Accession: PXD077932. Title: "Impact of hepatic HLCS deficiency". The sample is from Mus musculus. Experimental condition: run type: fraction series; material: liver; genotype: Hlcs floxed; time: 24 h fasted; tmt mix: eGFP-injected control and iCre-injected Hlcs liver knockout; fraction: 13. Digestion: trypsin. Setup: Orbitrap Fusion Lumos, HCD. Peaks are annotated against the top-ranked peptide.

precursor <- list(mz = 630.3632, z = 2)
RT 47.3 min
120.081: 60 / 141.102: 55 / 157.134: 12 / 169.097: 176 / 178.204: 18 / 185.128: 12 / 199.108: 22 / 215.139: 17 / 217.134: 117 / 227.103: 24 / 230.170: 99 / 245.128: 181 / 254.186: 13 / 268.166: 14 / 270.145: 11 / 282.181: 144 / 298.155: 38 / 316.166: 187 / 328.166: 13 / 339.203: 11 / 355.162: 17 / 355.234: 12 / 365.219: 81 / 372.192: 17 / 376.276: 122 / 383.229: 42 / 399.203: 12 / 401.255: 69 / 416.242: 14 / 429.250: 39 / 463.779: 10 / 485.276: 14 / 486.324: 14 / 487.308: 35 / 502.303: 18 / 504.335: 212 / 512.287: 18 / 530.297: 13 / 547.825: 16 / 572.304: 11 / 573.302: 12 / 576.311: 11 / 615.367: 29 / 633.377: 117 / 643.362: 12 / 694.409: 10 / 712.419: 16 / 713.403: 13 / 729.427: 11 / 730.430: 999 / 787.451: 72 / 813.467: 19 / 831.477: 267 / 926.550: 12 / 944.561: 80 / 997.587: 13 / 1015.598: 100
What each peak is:
- y(1) +K[+229.1629], 376.276
- y(2) +Q, 504.335
- y(3) +E, 633.377
- y(4) +P, 730.430
- y(5) +T, 831.477
- y(5)^2, 416.242
- y(6) +L, 944.561
- y(7) +A, 1015.598
- b(2) +FP, 245.128
- b(3) +A, 316.166
- b(4) +L, 429.250
- b(5) +T, 530.297
- y(2)-H2O, 486.324
- y(2)-NH3, 487.308
- y(3)-H2O, 615.367
- y(4)-H2O, 712.419
- y(4)-NH3, 713.403
- y(5)-H2O, 813.467
- y(6)-H2O, 926.550
- y(6)-H2O^2, 463.779
- y(7)-H2O, 997.587
- y(8)-H2O^2, 547.825
- b(3)-H2O, 298.155
- b(5)-H2O, 512.287
- a(2), 217.134
- a(4), 401.255
- a(5), 502.303
- internal PA-CO, 141.102
- internal AL-CO, 157.134
- internal PA, 169.097
- internal AL, 185.128
- internal TP, 199.108
- internal LT, 215.139
- internal PE, 227.103
- internal PAL, 282.181
- internal PEQ, 355.162
- internal PALT, 383.229
- imm F, 120.081
- tag ion, 230.170
Best candidate: FPALTPEQK[+229.1629] (prob. 99%)
Modifications: a TMT 6/10/11-plex tag on K9
Elemental formula: C56[13C]4H95N12[15N]O16
Calculated monoisotopic mass: 1258.7124 Da
Error: -0.5 ppm
Cleavages seen: 7 of 8
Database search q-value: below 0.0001
Observed mass: 1258.712 Da